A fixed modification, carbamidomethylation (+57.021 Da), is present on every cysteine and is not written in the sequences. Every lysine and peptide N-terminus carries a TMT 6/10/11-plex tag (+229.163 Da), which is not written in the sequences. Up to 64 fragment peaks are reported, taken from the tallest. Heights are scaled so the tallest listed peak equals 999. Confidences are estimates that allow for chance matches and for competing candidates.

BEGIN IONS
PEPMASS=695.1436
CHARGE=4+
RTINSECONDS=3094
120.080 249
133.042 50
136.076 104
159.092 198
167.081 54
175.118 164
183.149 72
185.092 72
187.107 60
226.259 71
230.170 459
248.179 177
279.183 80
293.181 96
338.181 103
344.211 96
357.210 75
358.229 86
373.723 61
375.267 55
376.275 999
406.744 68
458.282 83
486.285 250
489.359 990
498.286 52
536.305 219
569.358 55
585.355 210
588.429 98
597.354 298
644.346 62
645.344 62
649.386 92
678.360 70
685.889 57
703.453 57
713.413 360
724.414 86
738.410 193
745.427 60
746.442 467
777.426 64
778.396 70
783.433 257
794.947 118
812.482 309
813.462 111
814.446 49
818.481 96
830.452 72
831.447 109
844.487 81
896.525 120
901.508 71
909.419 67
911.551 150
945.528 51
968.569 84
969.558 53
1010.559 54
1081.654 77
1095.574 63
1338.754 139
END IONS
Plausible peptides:
* QQVQVVGLQEHLVNSADDVIK (confident, 99%)
Mass error: -1.3 ppm
Explained intensity: 51%
Bond coverage: 18 of 20
From protein: Kinesin-like protein KIF2C (KIF2C, Q99661)
Position in protein: 427-447
Precursor neutral mass: 2776.545 Da
Residues the ladder does not order: Q9-E10, S15-A16
Fragment assignments: 230.170 is intact tag, 358.229 is b1, 376.275 is y1, 486.285 is b2, 489.359 is y2, 585.355 is b3, 588.429 is y3, 703.453 is y4, 713.413 is b4, 738.410 is b11²⁺, 794.947 is b12²⁺, 812.482 is b5, 818.481 is y5, 844.487 is b13²⁺, 901.508 is b14²⁺, 911.551 is b6, 968.569 is b7, 1081.654 is b8, 1095.574 is b18²⁺, 1338.754 is b10

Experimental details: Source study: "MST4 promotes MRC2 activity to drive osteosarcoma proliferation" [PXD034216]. This one is from Homo sapiens. Conditions of this sample: strain: SaOS-2; material: osteosarcoma cells; tmt mix: MST4 overexpression and empty vector control, three replicates each. Protease: trypsin. Fragmentation was carried out by HCD, with Orbitrap Fusion as the instrument.